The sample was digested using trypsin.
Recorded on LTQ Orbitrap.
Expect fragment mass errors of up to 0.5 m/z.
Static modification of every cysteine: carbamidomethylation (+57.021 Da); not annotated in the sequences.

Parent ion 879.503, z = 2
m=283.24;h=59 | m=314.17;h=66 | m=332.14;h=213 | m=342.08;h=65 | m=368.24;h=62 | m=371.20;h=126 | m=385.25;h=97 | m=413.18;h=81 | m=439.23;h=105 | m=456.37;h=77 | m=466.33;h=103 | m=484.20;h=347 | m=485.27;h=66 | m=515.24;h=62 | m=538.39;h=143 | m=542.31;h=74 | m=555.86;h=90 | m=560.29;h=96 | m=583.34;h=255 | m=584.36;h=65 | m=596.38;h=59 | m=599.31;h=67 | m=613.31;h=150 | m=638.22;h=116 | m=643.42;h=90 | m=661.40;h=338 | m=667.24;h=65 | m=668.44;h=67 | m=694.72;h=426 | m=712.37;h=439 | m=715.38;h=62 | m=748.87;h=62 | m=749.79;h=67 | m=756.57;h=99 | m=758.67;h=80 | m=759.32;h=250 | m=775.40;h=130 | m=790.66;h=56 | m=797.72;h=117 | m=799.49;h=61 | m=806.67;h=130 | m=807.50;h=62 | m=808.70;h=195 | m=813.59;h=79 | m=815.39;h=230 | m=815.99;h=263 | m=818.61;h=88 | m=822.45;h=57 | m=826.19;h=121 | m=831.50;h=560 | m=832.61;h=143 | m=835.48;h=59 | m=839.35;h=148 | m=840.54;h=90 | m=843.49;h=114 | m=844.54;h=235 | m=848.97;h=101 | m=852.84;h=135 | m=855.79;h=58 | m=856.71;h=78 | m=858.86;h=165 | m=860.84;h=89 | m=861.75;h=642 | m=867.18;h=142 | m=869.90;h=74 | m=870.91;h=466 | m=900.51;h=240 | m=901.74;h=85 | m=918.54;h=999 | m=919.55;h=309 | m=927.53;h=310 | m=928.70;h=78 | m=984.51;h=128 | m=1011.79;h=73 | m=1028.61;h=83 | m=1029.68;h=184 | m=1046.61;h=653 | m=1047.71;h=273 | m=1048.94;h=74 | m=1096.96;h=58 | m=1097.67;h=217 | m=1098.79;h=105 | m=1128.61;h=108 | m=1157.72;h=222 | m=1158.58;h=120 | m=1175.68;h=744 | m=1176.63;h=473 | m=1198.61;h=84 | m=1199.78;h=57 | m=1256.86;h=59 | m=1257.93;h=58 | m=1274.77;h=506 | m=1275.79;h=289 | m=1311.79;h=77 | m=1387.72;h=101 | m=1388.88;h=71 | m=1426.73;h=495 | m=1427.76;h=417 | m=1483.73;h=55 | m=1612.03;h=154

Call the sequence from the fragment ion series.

Precursor at m/z 879.503 and 2+, hence neutral mass 1756.991 Da.

y ladder, starting at 19.018 for water plus a proton, read from the C-terminus:
y? 332.14: +313.12 = a gap that this step does not resolve
y? 560.29: +228.15 = tentatively D + L/I, or E + V, or M + P, or N + N, order unknown
y? 661.40: +101.11 = T
y? 831.50: +170.10 = tentatively A + V, or G + L/I, order unknown
y? 918.54: +87.04 = S
y? 1046.61: +128.07 = K/Q
y? 1175.68: +129.07 = E
y? 1274.77: +99.09 = V
y? 1387.72: +112.95 = L/I
End of the y ladder to MH+: 370.28 = a gap that this step does not resolve

The b ions, taken from the N-terminus, build up from a proton (1.007):
b? 371.20: +370.19 = a gap that this step does not resolve
b? 484.20: +113.00 = L/I
b? 583.34: +99.14 = V
b? 712.37: +129.03 = E
b? 927.53: +215.16 = tentatively K/Q + S, or N + T, order unknown
b? 984.51: +56.98 = G
b? 1097.67: +113.16 = L/I
b? 1198.61: +100.94 = T
b? 1311.79: +113.18 = L/I
b? 1426.73: +114.94 = D
b? 1483.73: +57.00 = G
b? 1612.03: +128.30 = K/Q
From the final b ion to the whole peptide (MH+ minus water): 127.96 = K/Q

That gives (370.19 Da)LVE(K/Q)SGLTLDG(K/Q)(K/Q); these steps do not settle the rest. Mass does not tell L from I, so L stands for either.

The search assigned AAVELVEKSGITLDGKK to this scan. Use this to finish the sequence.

The gap of 370.19 is AAVE, calculated 370.185.
Calculated mass 1756.993 Da; observed 1756.991 Da.

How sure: 99%
Assignments:
* 314.17 = y3-H2O
* 332.14 = y3
* 371.20 = b4
* 456.37 = a5
* 466.33 = b5-H2O
* 484.20 = b5
* 485.27 = b5 13C
* 542.31 = y5-H2O
* 560.29 = y5
* 583.34 = b6
* 584.36 = b6 13C
* 643.42 = y6-H2O
* 661.40 = y6
* 694.72 = y13 2+
* 712.37 = b7
* 799.49 = y15-H2O 2+
* 806.67 = b16 2+
* 808.70 = y15 2+
* 813.59 = y8-H2O
* 822.45 = b8-H2O
* 831.50 = y8
* 832.61 = y8 13C
* 870.91 = parent-H2O 2+
* 900.51 = y9-H2O
* 918.54 = y9
* 919.55 = y9 13C
* 927.53 = b9
* 928.70 = b9 13C
* 984.51 = b10
* 1028.61 = y10-H2O
* 1046.61 = y10
* 1047.71 = y10 13C
* 1097.67 = b11
* 1098.79 = b11 13C
* 1175.68 = y11
* 1176.63 = y11 13C
* 1198.61 = b12
* 1199.78 = b12 13C
* 1256.86 = y12-H2O
* 1257.93 = y12-H2O 13C
* 1274.77 = y12
* 1275.79 = y12 13C
* 1311.79 = b13
* 1387.72 = y13
* 1388.88 = y13 13C
* 1426.73 = b14
* 1427.76 = b14 13C
* 1483.73 = b15
* 1612.03 = b16